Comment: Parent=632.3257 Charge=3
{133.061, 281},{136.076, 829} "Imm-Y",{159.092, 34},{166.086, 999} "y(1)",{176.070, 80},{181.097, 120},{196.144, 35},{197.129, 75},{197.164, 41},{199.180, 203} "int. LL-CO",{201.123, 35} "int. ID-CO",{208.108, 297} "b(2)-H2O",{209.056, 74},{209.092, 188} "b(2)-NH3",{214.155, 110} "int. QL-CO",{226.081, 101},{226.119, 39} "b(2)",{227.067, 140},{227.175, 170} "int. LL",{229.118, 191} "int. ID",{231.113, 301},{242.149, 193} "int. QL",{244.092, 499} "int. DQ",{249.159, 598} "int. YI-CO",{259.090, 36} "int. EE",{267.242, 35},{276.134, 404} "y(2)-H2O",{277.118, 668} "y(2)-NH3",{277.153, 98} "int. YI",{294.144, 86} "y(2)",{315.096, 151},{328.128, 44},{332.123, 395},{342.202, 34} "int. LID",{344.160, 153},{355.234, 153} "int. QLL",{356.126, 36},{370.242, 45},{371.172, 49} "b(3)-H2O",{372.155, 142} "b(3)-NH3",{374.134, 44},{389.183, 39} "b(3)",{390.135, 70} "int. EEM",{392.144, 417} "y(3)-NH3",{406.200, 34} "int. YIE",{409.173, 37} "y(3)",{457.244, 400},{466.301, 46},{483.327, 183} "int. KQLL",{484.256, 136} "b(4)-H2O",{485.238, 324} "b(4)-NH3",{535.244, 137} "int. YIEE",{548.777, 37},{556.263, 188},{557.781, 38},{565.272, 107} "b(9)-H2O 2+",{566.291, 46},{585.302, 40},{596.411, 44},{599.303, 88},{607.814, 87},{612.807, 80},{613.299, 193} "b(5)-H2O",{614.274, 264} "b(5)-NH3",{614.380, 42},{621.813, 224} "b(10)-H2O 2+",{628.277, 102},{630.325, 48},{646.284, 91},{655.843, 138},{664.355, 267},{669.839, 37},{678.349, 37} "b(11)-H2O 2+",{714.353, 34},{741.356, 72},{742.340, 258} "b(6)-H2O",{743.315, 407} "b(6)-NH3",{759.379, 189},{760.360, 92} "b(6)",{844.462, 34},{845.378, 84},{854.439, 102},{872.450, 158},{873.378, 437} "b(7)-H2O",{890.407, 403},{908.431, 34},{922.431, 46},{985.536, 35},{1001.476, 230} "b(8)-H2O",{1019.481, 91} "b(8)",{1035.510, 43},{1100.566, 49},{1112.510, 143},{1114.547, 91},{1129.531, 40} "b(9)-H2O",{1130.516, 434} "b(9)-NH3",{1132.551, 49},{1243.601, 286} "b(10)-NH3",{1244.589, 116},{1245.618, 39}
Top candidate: QPYIEEMKQLLIDQF (very high, 99%)
Mods: none
Theoretical neutral mass: 1893.9546 Da
Intensity explained: 65%
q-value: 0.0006
Protein's organism: Streptococcus mutans

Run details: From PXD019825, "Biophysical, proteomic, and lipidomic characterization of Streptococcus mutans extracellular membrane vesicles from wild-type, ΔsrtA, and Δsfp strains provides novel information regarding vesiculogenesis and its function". Species sampled: Streptococcus mutans serotype C. Experimental condition: material: cytoplasmic membrane; medium: Terleckyj defined medium; genotype: srtA deletion. Enzyme: trypsin. Spectra were acquired on Q Exactive HF.